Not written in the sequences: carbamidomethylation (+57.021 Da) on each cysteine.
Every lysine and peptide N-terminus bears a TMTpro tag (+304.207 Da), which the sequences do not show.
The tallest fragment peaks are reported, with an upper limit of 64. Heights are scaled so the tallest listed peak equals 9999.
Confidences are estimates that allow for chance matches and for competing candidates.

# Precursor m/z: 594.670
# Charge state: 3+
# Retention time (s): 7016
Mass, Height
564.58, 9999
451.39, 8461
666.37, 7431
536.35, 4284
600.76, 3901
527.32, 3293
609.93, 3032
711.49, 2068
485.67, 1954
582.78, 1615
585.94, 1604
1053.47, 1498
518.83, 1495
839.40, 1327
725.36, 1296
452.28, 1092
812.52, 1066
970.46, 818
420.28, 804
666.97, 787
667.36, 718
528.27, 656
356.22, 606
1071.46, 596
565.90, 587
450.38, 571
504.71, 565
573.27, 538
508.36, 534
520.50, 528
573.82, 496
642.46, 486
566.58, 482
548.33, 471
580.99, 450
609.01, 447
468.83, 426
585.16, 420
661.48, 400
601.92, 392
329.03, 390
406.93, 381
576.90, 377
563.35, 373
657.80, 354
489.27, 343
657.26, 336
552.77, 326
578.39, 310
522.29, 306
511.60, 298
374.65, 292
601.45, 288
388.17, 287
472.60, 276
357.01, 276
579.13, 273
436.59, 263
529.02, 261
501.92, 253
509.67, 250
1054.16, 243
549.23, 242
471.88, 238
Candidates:
* FLCNMTFLK, probability 0.99
Monoisotopic mass: 1780.9865 Da
Matched intensity: 54%
Cleavages seen: 6 of 8
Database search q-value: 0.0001
From protein: Transformation/transcription domain-associated protein (Trrap, Q80YV3)
Protein positions: 425-433
Neutral mass: 1780.988 Da
Labelled peaks: 406.93: y4++; 420.28: b4++; 451.39: y1; 485.67: b5++; 527.32: b6-H2O++; 536.35: b6++; 564.58: y2; 609.93: b7++; 711.49: y3; 725.36: b3; 812.52: y4; 839.40: b4; 970.46: b5; 1053.47: b6-H2O; 1071.46: b6

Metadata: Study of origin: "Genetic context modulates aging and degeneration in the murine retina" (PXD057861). The sample under study is from Mus musculus. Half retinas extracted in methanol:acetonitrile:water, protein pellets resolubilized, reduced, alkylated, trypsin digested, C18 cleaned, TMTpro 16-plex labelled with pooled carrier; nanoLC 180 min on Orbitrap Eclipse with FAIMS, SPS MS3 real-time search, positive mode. Recorded for this sample: material: retina; mixed conditions: nine mouse strains at 4, 12 and 18 months, both sexes, plus pooled carrier channel. Digestion enzyme: trypsin. Fragmentation was carried out by CID, with Orbitrap Eclipse as the instrument. Fragment masses are of low resolution, good to about 0.5 m/z.